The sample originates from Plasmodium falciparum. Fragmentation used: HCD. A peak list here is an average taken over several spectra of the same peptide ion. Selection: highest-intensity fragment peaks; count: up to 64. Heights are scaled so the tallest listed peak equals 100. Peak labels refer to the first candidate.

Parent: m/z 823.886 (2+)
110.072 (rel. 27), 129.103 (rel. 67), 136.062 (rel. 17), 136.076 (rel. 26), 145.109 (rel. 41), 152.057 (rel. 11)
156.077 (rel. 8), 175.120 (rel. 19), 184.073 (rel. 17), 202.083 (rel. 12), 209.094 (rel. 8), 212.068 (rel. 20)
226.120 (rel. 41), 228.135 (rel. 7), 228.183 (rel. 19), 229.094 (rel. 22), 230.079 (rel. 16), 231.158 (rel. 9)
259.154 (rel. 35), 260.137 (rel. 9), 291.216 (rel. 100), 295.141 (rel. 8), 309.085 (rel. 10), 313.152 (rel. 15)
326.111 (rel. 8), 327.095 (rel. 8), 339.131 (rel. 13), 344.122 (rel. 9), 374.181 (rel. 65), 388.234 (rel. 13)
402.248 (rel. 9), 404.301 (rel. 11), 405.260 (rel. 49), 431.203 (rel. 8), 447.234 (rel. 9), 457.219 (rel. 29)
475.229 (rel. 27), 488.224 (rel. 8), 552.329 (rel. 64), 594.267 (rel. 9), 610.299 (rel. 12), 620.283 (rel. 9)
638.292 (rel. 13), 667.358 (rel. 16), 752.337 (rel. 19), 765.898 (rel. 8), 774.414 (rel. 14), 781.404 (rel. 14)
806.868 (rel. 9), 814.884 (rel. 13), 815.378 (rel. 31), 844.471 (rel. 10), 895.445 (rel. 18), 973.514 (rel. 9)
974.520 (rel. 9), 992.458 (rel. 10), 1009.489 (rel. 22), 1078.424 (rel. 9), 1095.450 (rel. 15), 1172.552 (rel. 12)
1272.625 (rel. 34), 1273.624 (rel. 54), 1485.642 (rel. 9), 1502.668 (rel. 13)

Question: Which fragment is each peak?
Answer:
  291.216 y1
  374.181 b2
  552.329 y3
  405.260 y2
  145.109 cleaved tag
  259.154 b1
  815.378 precursor-NH3^2
  457.219 b3-H2O
  475.229 b3
  136.076 immonium Y
  1009.489 y7
  229.094 internal NN
  752.337 b5
  895.445 y6
  667.358 y4
  230.079 internal ND
  1095.450 b8
  781.404 y5
  814.884 precursor-H2O^2
  638.292 b4
  388.234 y2-NH3
  610.299 a4
  202.083 internal ND-CO
  1172.552 y8
  992.458 y7-NH3
  231.158 a1
  620.283 b4-H2O
  447.234 a3
  344.122 internal NND
  1078.424 b8-NH3

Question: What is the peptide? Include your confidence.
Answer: (itraq4)-NDTYNNNDFNK(itraq4) (0.99)

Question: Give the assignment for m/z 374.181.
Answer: mz=374.181; ion=b2; description=the first 2 residues (ND), charge 1+